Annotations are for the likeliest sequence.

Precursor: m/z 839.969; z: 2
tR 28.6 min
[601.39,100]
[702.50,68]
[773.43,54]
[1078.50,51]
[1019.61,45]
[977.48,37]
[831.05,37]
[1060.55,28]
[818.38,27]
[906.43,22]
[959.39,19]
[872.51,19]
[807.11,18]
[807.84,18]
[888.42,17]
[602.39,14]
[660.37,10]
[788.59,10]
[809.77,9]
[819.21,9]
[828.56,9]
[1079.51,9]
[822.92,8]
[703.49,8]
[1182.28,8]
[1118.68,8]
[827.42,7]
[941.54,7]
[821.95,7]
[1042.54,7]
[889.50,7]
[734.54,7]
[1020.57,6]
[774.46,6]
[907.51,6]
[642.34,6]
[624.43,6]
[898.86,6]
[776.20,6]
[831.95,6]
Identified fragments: 601.39 y3 +PQK(tmt), 702.50 y4 +T, 773.43 y5 +A, 872.51 y6 +V, 1019.61 y7 +F, 1118.68 y8 +V, 660.37 b6, 906.43 b8 +FV, 977.48 b9 +A, 1078.50 b10 +T, 642.34 b6-H2O, 888.42 b8-H2O, 959.39 b9-H2O, 1060.55 b10-H2O, 831.05 p-H2O++, 602.39 y3 isotope, 703.49 y4 isotope, 774.46 y5 isotope, 907.51 b8 isotope, 1020.57 y7 isotope, 1079.51 b10 isotope
Peptide: TTETQVFVATPQK(tmt) [near certain, 99%]
Modifications: a TMT 6/10/11-plex tag on K13
Elemental formula: C72[13C]4H124N17[15N]O24
Share of listed intensity explained: 76%
Organism: Mus musculus

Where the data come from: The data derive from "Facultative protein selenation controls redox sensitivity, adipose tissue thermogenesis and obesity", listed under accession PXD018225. Species of origin: Mus musculus. Cleavage enzyme: trypsin. Fragmentation: CID; instrument: LTQ Orbitrap Velos. Fragment tolerance: 0.5 m/z.